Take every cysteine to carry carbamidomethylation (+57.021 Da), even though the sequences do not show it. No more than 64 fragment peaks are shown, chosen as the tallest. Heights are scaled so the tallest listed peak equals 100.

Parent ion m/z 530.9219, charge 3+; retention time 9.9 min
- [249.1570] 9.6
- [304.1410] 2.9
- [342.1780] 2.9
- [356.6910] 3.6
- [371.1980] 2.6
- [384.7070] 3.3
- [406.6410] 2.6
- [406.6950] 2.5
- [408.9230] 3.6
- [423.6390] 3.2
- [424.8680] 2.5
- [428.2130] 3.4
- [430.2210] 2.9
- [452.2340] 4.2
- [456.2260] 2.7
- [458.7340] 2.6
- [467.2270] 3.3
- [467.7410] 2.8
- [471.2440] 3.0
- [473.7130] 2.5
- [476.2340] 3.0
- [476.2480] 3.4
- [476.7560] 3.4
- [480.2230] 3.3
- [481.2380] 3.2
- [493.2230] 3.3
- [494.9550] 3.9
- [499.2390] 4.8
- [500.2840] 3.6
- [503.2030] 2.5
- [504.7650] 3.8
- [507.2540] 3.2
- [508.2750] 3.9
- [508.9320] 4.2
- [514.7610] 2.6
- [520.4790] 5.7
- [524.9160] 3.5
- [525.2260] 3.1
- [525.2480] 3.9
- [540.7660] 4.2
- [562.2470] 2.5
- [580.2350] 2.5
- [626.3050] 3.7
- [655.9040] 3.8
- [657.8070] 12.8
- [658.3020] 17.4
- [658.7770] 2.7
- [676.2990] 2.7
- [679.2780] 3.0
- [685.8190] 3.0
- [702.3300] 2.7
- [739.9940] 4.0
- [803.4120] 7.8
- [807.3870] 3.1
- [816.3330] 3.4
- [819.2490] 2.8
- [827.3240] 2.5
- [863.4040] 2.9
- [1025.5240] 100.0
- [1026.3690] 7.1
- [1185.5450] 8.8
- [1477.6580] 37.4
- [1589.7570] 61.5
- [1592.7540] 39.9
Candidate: IYESHIGM[Oxidation]SSPEPK
Match probability: 0.90
Close rivals: none in contention
Modified residues: oxidation on M8; Formula: C69H107N17O24S; Theoretical neutral mass: 1589.7396 Da; Backbone bonds with an ion: 5 of 13; Observed mass: 1589.744 Da; Order taken from the database: I6-K14
Ion assignments:
- a2, 249.1570
- y9(2+), 481.2380
- b4, 493.2230
- precursor-18(3+), 524.9160
- precursor-17(3+), 525.2480
- y10-18(2+), 540.7660
- y6-18, 626.3050
- y12(2+), 657.8070
- y11, 1185.5450
- y13, 1477.6580

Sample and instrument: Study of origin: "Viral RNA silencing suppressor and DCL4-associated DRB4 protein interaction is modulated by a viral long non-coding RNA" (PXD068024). Sample species: Nicotiana benthamiana. Experimental condition: material: leaf; treatment: TurboID-EYFP-p14 (bait); extract: streptavidin enrichment of biotinylated proteins; dose: 200 µM biotin; time: 40 h post-infiltration plus 6 h biotin; method: timsTOF Pro 2, DDA. For digestion, trypsin was used.